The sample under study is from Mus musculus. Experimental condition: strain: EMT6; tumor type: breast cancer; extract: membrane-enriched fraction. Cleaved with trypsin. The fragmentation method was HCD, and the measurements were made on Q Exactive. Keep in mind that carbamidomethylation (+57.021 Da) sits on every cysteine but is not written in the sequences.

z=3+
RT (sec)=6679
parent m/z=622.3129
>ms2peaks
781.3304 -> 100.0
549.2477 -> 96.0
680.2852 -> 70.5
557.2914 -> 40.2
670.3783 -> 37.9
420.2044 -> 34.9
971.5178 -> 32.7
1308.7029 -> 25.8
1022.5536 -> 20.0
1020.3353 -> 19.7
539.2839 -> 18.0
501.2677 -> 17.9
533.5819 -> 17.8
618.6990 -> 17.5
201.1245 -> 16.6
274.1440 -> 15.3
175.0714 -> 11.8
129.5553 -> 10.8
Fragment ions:
420.2044	y3
549.2477	y4
680.2852	y5
781.3304	y6
557.2914	b6
670.3783	b7
971.5178	b10
539.2839	b6-H2O
First choice: SPTTGIIVSDLTMEMNR (prob. 90%)
Calculated mass: 1863.9070 Da
Bond coverage: 7 of 16
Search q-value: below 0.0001
Protein: Processing of 1, ribonuclease P/MRP family, (S. cerevisiae) (Pop1, Q8K205)
Protein positions: 415-431
Protein's organism: Mus musculus
Precursor neutral mass: 1863.917 Da